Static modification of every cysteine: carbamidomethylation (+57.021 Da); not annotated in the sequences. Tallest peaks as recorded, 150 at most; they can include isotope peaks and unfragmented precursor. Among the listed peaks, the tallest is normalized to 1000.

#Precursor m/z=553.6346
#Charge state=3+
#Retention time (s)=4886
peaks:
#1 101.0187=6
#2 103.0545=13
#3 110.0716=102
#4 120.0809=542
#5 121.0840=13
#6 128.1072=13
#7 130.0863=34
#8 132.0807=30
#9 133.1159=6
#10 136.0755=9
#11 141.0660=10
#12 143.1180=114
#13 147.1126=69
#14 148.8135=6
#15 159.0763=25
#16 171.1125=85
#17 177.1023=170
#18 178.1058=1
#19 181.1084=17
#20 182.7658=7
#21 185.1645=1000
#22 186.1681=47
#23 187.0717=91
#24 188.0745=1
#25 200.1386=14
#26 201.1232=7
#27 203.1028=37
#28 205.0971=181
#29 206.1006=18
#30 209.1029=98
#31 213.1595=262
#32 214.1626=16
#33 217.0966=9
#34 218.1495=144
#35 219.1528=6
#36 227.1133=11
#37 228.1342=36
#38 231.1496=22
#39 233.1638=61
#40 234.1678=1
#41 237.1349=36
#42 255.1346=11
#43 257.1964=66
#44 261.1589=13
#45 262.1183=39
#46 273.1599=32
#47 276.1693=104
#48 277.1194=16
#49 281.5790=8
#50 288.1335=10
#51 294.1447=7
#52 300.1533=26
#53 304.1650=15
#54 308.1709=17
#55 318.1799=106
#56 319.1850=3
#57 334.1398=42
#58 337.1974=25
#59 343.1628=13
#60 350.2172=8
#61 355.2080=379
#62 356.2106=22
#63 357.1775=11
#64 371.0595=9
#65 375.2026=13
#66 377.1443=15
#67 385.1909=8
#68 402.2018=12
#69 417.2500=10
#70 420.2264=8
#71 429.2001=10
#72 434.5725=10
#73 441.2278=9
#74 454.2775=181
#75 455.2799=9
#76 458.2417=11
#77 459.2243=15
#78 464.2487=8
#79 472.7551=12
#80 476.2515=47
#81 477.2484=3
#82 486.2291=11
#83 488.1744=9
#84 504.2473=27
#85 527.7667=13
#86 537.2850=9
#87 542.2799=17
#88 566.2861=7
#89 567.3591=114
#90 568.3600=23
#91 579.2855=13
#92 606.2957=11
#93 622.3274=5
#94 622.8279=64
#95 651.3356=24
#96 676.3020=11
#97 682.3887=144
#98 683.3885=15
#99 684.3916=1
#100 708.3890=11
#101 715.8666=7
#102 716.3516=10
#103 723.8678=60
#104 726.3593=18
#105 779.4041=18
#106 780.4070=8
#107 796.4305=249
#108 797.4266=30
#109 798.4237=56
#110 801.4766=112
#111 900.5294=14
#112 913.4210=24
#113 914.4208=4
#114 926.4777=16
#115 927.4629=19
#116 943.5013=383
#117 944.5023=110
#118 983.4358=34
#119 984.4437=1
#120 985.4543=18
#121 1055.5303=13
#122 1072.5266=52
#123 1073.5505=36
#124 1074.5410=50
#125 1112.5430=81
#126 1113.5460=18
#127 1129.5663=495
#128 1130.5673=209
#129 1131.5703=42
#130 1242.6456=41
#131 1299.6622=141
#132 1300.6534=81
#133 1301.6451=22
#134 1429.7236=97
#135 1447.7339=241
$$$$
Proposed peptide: VIFGLGEFNDLVHAK (secure, 99%)
PTMs: none
Molecular formula: C78H119N19O21
Precursor error: -0.5 ppm
Intensity explained: 81%
Taxon: Drosophila melanogaster
Residues the ladder does not order: V1-I2
Fragment ions: 110.0716 -> imm. H, 120.0809 -> imm. F, 121.0840 -> imm. F isotope, 130.0863 -> y(1)-NH3, 143.1180 -> int(GL-CO), 147.1126 -> y(1), 159.0763 -> int(GE-CO), 171.1125 -> int(GL), 177.1023 -> int(FG-CO), 178.1058 -> int(FG-CO) isotope, 181.1084 -> int(HA-CO), 185.1645 -> a(2), 186.1681 -> a(2) isotope, 187.0717 -> int(GE), 188.0745 -> int(GE) isotope, 200.1386 -> y(2)-H2O, 201.1232 -> y(2)-NH3, 205.0971 -> int(FG), 206.1006 -> int(FG) isotope, 209.1029 -> int(HA), 213.1595 -> b(2), 214.1626 -> b(2) isotope, 218.1495 -> y(2), 219.1528 -> y(2) isotope, 228.1342 -> int(GLG), 233.1638 -> int(IF-CO), 234.1678 -> int(IF-CO) isotope, 237.1349 -> int(VH), 261.1589 -> int(IF), 262.1183 -> int(FN), 277.1194 -> int(EF), 300.1533 -> int(LGE), 308.1709 -> int(VHA), 318.1799 -> int(IFG), 319.1850 -> int(IFG) isotope, 334.1398 -> int(GEF), 337.1974 -> y(3)-H2O, 343.1628 -> int(NDL), 350.2172 -> int(LVH), 355.2080 -> y(3), 356.2106 -> y(3) isotope, 357.1775 -> int(GLGE), 375.2026 -> int(FGLG), 377.1443 -> int(FND), 417.2500 -> b(4), 454.2775 -> y(4), 455.2799 -> y(4) isotope, 527.7667 -> y(9)-H2O^2, 567.3591 -> y(5), 568.3600 -> y(5) isotope, 682.3887 -> y(6), 683.3885 -> y(6) isotope, 684.3916 -> y(6) 2nd isotope, 723.8678 -> y(13)^2, 779.4041 -> y(7)-NH3, 780.4070 -> y(7)-NH3 isotope, 796.4305 -> y(7), 797.4266 -> y(7) isotope, 926.4777 -> y(8)-NH3, 943.5013 -> y(8), 944.5023 -> y(8) isotope, 1072.5266 -> y(9), 1112.5430 -> y(10)-NH3, 1113.5460 -> y(10)-NH3 isotope, 1129.5663 -> y(10), 1130.5673 -> y(10) isotope, 1131.5703 -> y(10) 2nd isotope, 1242.6456 -> y(11), 1299.6622 -> y(12), 1429.7236 -> y(13)-NH3

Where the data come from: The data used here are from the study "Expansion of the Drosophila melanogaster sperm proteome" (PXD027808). Sampled organism(s): Drosophila melanogaster. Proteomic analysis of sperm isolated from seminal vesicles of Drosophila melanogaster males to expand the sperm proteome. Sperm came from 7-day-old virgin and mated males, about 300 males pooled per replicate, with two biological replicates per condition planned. Sample details: strain: w1118; material: sperm from seminal vesicles; time: 7 days old; medium: cornmeal medium. Digestion enzyme: trypsin. Measured on Q Exactive.